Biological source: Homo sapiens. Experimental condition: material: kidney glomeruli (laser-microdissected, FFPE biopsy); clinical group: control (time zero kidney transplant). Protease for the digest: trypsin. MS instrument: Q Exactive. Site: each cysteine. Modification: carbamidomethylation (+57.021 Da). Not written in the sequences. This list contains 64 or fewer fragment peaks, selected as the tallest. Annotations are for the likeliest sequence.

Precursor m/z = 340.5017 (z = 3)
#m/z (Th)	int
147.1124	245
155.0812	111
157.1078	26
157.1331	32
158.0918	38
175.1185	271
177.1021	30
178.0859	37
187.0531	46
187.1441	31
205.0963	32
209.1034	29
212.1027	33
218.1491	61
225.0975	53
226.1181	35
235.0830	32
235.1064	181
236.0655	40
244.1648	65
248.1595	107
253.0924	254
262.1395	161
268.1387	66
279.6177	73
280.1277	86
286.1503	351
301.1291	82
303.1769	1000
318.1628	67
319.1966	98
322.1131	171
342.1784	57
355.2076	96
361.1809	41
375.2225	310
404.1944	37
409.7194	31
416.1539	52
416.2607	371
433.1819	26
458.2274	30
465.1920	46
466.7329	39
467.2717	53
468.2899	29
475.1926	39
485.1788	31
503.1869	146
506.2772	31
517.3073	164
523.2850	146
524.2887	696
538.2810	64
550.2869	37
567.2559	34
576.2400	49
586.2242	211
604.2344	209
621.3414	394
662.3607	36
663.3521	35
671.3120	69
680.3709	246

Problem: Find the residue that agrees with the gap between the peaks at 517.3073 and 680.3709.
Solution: gap=163.0636; residue=tyrosine (Y); residue mass=163.0633

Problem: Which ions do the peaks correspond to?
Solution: 175.12 = y1; 303.18 = y2; 416.26 = y3; 517.31 = y4; 680.37 = y5; 466.73 = y7 2+; 503.19 = b4; 604.23 = b5; 157.11 = y1-H2O; 158.09 = y1-NH3; 286.15 = y2-NH3; 662.36 = y5-H2O; 322.11 = b3-H2O; 485.18 = b4-H2O; 586.22 = b5-H2O; 475.19 = a4; 576.24 = a5; 225.10 = DH-CO internal; 253.09 = DH internal; 301.13 = HY internal; 416.15 = DHY internal

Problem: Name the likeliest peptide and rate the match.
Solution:
1. SDHYTIQR: 99%

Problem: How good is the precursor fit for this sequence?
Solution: Computed m/z 340.5017, giving +0.1 ppm error.

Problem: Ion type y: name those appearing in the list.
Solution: y1, y2, y3, y4, y5 and y7.

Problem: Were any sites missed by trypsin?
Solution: There are none.

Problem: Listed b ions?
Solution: b4 and b5.